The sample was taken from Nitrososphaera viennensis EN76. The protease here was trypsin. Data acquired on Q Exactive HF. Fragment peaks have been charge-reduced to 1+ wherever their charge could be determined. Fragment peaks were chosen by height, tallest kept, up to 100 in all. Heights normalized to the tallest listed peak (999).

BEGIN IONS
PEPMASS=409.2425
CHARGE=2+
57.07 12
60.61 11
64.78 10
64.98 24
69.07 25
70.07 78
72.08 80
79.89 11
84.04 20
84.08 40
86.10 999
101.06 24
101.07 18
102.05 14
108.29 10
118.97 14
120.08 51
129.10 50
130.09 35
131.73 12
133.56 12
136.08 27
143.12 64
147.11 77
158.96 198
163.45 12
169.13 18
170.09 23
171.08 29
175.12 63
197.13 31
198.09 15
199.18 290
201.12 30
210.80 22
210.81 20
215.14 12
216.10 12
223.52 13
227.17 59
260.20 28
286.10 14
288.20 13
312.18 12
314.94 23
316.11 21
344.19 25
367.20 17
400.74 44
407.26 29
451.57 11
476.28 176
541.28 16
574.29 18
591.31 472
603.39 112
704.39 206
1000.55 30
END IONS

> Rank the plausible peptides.
ILDSTLR (secure)

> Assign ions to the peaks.
ion	m/z
Imm-L/I	86.10
y5	591.31
a2	199.18
y6	704.39
y4	476.28
y1	175.12
b2	227.17
int TL-H2O	197.13
y5-NH3	574.29
y2	288.20
int TL	215.14

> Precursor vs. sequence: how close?
By calculation the m/z is 409.2425, which means an error of -0.1 ppm.